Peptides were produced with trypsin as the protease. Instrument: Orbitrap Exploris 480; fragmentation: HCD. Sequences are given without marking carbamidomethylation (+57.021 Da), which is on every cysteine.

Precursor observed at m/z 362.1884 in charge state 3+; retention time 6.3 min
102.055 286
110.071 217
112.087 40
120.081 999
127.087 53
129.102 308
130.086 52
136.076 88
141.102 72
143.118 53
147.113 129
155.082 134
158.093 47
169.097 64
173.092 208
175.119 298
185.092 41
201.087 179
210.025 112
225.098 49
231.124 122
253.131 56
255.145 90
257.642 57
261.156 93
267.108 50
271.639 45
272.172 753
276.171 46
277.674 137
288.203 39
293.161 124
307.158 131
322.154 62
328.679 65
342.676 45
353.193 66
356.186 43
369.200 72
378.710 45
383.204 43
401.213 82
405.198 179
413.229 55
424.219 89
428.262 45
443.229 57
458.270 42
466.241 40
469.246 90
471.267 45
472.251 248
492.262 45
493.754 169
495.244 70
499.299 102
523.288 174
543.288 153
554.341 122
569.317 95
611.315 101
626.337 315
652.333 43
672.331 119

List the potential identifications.
FKHEAAQ(+0.98)PR [0.99]

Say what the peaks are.
imm. E at 102.055 | imm. H at 110.071 | imm. R-NH3 at 112.087 | imm. F at 120.081 | y1-NH3 at 158.093 | internal EA-CO at 173.092 | y1 at 175.119 | internal EA at 201.087 | y2-NH3 at 255.145 | internal HE at 267.108 | b4²⁺ at 271.639 | y2 at 272.172 | b2 at 276.171 | b5²⁺ at 307.158 | b6²⁺ at 342.676 | parent-H2O³⁺ at 356.186 | y3-H2O at 383.204 | y3 at 401.213 | y7²⁺ at 405.198 | b3 at 413.229 | internal KHEA at 466.241 | y8²⁺ at 469.246 | y4 at 472.251 | y5 at 543.288 | y6 at 672.331